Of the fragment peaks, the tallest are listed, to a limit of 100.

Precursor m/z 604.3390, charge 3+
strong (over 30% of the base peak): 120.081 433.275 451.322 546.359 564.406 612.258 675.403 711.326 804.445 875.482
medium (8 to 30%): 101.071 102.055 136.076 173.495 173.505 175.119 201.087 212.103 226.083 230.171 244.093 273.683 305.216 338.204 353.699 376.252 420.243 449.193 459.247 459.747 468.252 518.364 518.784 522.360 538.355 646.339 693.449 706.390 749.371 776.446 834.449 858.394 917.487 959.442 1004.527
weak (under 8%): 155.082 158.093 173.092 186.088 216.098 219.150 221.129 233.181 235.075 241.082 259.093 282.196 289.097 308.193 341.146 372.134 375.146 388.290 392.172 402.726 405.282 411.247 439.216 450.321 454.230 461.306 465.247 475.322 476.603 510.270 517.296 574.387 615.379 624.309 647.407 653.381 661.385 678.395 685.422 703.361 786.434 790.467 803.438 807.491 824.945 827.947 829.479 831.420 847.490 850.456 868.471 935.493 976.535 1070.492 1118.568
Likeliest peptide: [+304.2071]-QLEEAENELK[+304.2071], probability 0.99
Formula: C66[13C]14H133N15[15N]4O27
Calculated monoisotopic mass: 1809.9969 Da
Mass error: -1.0 ppm
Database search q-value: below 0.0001
Protein: Laminin subunit gamma-1 (Lamc1, P02468)
Residues: 1465-1474
Observed mass: 1809.995 Da
Peak labels: 451.322 -> y1; 564.406 -> y2; 693.449 -> y3; 807.491 -> y4; 433.275 -> b1; 546.359 -> b2; 675.403 -> b3; 804.445 -> b4; 875.482 -> b5; 1004.527 -> b6; 1118.568 -> b7; 790.467 -> y4-NH3; 786.434 -> b4-H2O; 405.282 -> a1; 518.364 -> a2; 647.407 -> a3; 776.446 -> a4; 847.490 -> a5; 976.535 -> a6; 101.071 -> Imm-Q; 102.055 -> Imm-E; 305.216 -> tag ion

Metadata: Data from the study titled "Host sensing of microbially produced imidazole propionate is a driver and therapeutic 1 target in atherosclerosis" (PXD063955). Source organism: Mus musculus. The study tests whether the microbial metabolite imidazole propionate (ImP) drives atherosclerosis through the imidazoline-1 receptor in myeloid cells. Mouse bone marrow-derived macrophages and embryonic fibroblasts were treated in vitro with or without ImP (10 µM), with or without the receptor antagonist AGN192403, for 3 h, then analysed by proteomics and phosphoproteomics. Digestion of the proteins employed trypsin. Instrument: Orbitrap Fusion; fragmentation: HCD.